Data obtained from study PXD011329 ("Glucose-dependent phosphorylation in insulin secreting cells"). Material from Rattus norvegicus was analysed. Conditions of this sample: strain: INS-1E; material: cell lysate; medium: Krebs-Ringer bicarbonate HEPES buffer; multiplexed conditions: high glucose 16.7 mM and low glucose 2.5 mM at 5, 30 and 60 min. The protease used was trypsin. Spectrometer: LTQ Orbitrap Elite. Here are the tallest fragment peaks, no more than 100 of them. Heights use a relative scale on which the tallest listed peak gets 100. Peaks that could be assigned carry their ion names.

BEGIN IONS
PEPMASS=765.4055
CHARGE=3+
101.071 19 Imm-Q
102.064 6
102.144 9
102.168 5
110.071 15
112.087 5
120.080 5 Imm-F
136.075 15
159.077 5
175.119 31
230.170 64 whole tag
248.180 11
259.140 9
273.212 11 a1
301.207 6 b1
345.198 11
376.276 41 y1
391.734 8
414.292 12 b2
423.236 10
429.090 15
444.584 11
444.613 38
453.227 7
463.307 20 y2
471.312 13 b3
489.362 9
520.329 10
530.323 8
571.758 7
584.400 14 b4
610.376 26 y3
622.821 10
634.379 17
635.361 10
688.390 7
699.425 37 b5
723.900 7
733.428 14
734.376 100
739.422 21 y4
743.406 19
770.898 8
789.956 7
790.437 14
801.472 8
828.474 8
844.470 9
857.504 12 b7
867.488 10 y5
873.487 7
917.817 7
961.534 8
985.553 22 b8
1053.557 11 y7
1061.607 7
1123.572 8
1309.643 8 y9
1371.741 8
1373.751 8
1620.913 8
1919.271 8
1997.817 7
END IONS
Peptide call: [TMT6plex]-ALGLDTGQQQDAQEFSK[TMT6plex] - very strong, 99%
Molecular formula: C93[13C]8H162N24[15N]2O34; Precursor mass error: -0.4 ppm; Explained intensity: 39%; Bonds covered: 13 of 16; Protein match: Ubiquitin carboxyl-terminal hydrolase 48 (Usp48, A0A0G2JUQ8); Residues: 199-215; Observed mass: 2293.195 Da